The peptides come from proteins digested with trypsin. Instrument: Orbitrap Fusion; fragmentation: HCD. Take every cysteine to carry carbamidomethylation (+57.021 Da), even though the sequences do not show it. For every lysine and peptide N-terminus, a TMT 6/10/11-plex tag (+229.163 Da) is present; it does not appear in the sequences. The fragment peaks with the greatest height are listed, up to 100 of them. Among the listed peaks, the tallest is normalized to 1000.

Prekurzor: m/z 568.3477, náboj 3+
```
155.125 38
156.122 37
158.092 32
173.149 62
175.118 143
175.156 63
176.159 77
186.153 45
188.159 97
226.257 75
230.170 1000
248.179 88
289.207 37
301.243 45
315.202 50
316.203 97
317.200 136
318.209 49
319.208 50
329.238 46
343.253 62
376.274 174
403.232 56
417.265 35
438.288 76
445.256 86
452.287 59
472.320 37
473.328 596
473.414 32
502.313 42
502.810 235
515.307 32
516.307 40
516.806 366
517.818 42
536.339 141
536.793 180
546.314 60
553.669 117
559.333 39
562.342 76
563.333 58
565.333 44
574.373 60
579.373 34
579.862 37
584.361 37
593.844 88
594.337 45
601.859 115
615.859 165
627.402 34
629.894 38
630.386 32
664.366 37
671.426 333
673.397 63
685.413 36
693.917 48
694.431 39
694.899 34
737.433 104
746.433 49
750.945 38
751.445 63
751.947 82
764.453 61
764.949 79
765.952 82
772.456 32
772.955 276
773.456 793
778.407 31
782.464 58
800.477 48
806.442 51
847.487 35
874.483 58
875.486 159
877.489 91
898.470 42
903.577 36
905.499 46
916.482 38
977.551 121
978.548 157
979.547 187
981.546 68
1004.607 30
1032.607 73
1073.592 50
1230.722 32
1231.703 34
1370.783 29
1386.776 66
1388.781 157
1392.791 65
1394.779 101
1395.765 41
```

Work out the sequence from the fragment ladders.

Precursor m/z = 568.3477, charge = 3+, neutral mass = 1702.021 Da.

y series from the C-terminal end, starting value H2O + H+ (19.018):
y1 376.274: +357.256 = K(+229.16)
y2 473.328: +97.054 = P
y3 574.373: +101.045 = T
y4 671.426: +97.053 = P
y5 800.477: +129.051 = E
Last y ion to whole peptide (MH+): 902.55 = an unassigned stretch

b ions, from the N-terminus, starting at a proton (1.007):
b1 317.200: +316.193 = S with the terminal +229.16
b2 445.256: +128.056 = Q
b3 546.314: +101.058 = T
b4 903.577: +357.263 = K(+229.16)
b5 1032.607: +129.030 = E
b7 1230.722: +198.115 = a mass that would fit P + T
Step from the final b ion to the whole peptide (MH+ - H2O): 454.30 = a mass that would fit K(+229.16) + P

The peptide SQTKEPTPK is the match, with a theoretical mass of 1702.023 Da.

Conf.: 0.99
Explained peaks: {"230.170": "whole tag", "289.207": "a1", "317.200": "b1", "376.274": "y1", "417.265": "a2", "445.256": "b2", "452.287": "b4 2+", "473.328": "y2", "516.806": "b5 2+", "546.314": "b3", "562.342": "prec-H2O 3+", "565.333": "b6 2+", "574.373": "y3", "579.373": "y6 2+", "584.361": "internal-KEP", "615.859": "b7 2+", "629.894": "y7 2+", "671.426": "y4", "685.413": "y8-NH3 2+", "693.917": "y8 2+", "782.464": "y5-H2O", "800.477": "y5", "903.577": "b4", "1004.607": "a5", "1032.607": "b5", "1230.722": "b7"}